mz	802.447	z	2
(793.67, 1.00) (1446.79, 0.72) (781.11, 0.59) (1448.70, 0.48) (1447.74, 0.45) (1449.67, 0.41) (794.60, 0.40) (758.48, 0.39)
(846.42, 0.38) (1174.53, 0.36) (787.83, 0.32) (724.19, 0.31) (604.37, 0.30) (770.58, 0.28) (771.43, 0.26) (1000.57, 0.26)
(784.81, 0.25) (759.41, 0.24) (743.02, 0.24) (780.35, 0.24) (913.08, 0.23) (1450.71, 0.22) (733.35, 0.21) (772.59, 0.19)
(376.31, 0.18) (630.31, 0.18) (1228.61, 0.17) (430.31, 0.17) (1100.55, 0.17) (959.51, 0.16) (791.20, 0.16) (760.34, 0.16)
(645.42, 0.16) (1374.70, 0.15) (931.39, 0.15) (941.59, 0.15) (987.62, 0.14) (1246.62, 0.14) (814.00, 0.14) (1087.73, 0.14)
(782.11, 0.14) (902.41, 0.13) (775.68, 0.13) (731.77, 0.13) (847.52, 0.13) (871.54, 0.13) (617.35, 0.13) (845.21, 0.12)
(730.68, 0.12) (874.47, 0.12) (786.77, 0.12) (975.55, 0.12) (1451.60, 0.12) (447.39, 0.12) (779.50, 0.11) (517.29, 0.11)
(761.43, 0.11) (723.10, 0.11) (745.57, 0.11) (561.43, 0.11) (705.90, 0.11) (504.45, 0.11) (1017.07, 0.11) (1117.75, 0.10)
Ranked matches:
1) (+229.16)-AESQLLEC(+125.05)K(+229.16) | 99%
Modifications: a TMT 6/10/11-plex tag on the N-terminus, N-ethylmaleimide on C8 and a TMT 6/10/11-plex tag on K9
Matched intensity: 34%
Bond coverage: 7 of 8
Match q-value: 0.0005
Source protein: Nucleoprotein TPR (Tpr, F6ZDS4)
Organism: Mus musculus
Precursor neutral mass: 1602.879 Da
Order not fixed by the main ion series: A1-E2
Matched peaks: 376.31 is y1, 430.31 is b2, 517.29 is b3, 604.37 is y2, 617.35 is a4, 645.42 is b4, 733.35 is y3, 758.48 is b5, 759.41 is b5 iso1, 793.67 is p-18^2+, 846.42 is y4, 847.52 is y4 iso1, 871.54 is b6, 941.59 is y5-18, 959.51 is y5, 1000.57 is b7, 1087.73 is y6, 1174.53 is y7, 1228.61 is b8

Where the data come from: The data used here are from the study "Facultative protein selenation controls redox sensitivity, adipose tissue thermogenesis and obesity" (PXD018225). Source organism: Mus musculus. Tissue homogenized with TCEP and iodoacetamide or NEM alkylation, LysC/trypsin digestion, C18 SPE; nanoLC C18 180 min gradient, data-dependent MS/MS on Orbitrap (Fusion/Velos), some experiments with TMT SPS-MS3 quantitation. Digested with trypsin. MS instrument: LTQ Orbitrap Velos | fragmentation: CID. Expect fragment mass errors of up to 0.5 m/z.